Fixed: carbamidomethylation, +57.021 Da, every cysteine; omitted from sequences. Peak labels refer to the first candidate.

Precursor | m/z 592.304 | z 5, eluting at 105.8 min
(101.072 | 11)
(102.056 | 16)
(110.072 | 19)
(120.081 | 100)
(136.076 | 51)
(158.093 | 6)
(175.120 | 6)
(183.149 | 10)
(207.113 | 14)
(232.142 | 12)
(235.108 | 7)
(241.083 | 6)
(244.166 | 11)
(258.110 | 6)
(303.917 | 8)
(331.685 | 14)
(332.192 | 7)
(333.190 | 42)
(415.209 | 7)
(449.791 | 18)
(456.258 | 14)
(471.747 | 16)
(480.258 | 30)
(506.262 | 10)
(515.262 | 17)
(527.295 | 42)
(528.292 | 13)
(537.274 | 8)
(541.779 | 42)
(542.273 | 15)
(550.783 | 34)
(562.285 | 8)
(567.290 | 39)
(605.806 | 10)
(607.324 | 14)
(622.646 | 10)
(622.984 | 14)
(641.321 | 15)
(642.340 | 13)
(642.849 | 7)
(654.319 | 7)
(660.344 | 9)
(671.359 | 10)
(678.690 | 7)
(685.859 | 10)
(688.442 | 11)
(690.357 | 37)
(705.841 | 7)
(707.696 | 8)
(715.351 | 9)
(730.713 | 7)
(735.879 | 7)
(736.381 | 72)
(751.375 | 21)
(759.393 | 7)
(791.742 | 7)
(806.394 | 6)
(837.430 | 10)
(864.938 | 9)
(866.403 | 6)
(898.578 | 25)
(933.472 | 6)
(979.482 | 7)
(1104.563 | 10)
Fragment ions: 101.072 [immonium Q]; 102.056 [immonium E]; 110.072 [immonium H]; 120.081 [immonium F]; 136.076 [immonium Y]; 158.093 [y1-NH3]; 175.120 [y1]; 207.113 [internal AY-CO]; 232.142 [y2]; 235.108 [internal AY]; 258.110 [internal ADA]; 333.190 [y3]; 456.258 [b4]; 480.258 [y4]; 527.295 [b5]; 567.290 [y5]; 622.646 [b16(3+)]; 622.984 [b16(3+) 13C]; 654.319 [y6]; 660.344 [b17(3+)]; 678.690 [y18(3+)]; 690.357 [b6]; 707.696 [y19(3+)]; 736.381 [y13(2+)]; 751.375 [y7]; 837.430 [b7]; 864.938 [b15(2+)]; 866.403 [y8]; 933.472 [b16(2+)]; 979.482 [y9]
Ranked matches: {"IRADAYFSPIHSQLEHLLDPSSFTGR": "99%"}
Mods: none
Formula: C133H201N37O40
Calculated monoisotopic mass: 2956.4832 Da
Bonds covered: 17 of 25
Neutral mass: 2956.484 Da
Stretches of unproven order: I1-D4, P9-Q13, L14-E15

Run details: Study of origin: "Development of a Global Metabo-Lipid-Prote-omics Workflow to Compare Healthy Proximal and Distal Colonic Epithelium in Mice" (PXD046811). Sample: Mus musculus. Sample conditions: genotype: wild type; health: healthy. Enzyme used for proteolysis: trypsin. Acquisition details: instrument Q Exactive HF-X, fragmentation HCD.